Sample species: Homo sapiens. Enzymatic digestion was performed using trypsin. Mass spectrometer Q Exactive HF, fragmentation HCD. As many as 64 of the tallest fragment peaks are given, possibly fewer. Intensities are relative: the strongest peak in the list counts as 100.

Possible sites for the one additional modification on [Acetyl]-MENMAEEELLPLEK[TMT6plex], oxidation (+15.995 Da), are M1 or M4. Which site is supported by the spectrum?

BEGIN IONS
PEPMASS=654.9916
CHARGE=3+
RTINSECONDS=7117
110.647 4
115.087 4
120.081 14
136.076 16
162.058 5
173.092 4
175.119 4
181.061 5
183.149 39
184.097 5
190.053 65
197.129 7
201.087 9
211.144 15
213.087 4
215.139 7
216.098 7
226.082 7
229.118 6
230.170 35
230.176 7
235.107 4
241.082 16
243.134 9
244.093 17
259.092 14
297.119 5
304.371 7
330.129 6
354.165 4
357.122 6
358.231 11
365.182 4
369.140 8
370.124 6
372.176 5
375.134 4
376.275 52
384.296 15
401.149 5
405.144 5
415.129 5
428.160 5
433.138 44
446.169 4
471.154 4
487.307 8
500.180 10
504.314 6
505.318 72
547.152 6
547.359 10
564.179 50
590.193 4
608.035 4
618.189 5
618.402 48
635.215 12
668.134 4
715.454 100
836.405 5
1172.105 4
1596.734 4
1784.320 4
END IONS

M1 is the site: [Acetyl]-M[Oxidation]ENMAEEELLPLEK[TMT6plex]. The fragment evidence, b1 at 190.053 and b3 at 433.138, agrees with M1 but not with M4.

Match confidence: 99%
Fragment annotation:
715.454 → y4
505.318 → y2
190.053 → b1
376.275 → y1
564.179 → b4
618.402 → y3
433.138 → b3
183.149 → int. LP-CO
230.170 → cleaved tag
244.093 → int. EN
241.082 → int. EE-H2O
211.144 → int. LP
259.092 → int. EE
635.215 → b5
358.231 → y4^2
500.180 → b4-CH4SO
243.134 → int. EL
201.087 → int. AE
369.140 → b3-CH4SO
487.307 → y2-H2O
226.082 → int. EN-H2O
216.098 → int. EN-CO
215.139 → int. EL-CO
547.152 → b4-NH3
330.129 → int. AEE
357.122 → int. ENM-H2O
162.058 → a1
405.144 → a3
415.129 → b3-H2O
618.189 → b5-NH3
372.176 → int. EEL
354.165 → int. EEL-H2O
446.169 → int. ENMA
173.092 → int. AE-CO
375.134 → int. ENM